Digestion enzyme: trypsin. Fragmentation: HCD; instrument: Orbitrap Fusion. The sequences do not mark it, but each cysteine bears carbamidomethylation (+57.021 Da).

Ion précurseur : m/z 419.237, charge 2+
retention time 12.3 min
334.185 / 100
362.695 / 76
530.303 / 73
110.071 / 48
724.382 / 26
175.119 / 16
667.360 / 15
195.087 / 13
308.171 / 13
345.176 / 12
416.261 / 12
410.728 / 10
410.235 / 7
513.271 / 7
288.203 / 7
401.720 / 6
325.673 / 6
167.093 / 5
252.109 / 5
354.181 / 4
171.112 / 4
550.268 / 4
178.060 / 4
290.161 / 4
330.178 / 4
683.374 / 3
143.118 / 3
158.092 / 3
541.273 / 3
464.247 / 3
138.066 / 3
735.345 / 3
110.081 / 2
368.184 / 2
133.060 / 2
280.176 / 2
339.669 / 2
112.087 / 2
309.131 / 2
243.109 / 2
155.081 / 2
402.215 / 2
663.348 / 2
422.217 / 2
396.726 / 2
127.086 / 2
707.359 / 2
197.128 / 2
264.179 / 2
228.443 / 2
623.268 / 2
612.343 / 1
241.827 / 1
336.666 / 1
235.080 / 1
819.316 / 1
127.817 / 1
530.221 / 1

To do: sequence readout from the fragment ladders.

Converting the precursor at m/z 419.237 (2+) to neutral mass gives 836.459 Da.

y-ion series, C-terminus onward, starting at 19.018 (water plus a proton):
y1 175.119: +156.101 = R
y2 288.203: +113.084 = L/I
y3 416.261: +128.058 = Q
y4 530.303: +114.042 = N
y5 667.360: +137.057 = H
y6 724.382: +57.022 = G
Delta (MH+ - last y): 113.08 = L/I

b ions: N-terminus first, starting mass one proton (1.007):
b2 171.112: +170.105 = perhaps A + V, or G + L/I (order unknown)
b3 308.171: +137.059 = H
b4 422.217: +114.046 = N
b5 550.268: +128.051 = Q
Between the last b ion and the whole peptide (MH+ - H2O): 269.19 = perhaps L/I + R (order unknown)

Result: LGHNQIR, 836.462 Da (calculated). The masses do not tell L from I, so that choice is not read from the ladders.

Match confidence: high
Peak assignments: 334.185 -> y5 2+; 362.695 -> y6 2+; 530.303 -> y4; 110.071 -> H immonium; 724.382 -> y6; 175.119 -> y1; 667.360 -> y5; 195.087 -> GH internal; 308.171 -> b3; 416.261 -> y3; 410.728 -> p-NH3 2+; 410.235 -> p-H2O 2+; 513.271 -> y4-NH3; 288.203 -> y2; 325.673 -> y5-NH3 2+; 167.093 -> GH-CO internal; 252.109 -> HN internal; 354.181 -> y6-NH3 2+; 171.112 -> b2; 550.268 -> b5; 290.161 -> b3-H2O; 143.118 -> a2; 158.092 -> y1-NH3; 280.176 -> a3; 112.087 -> R-NH3 immonium; 309.131 -> GHN internal; 243.109 -> NQ internal; 422.217 -> b4; 707.359 -> y6-NH3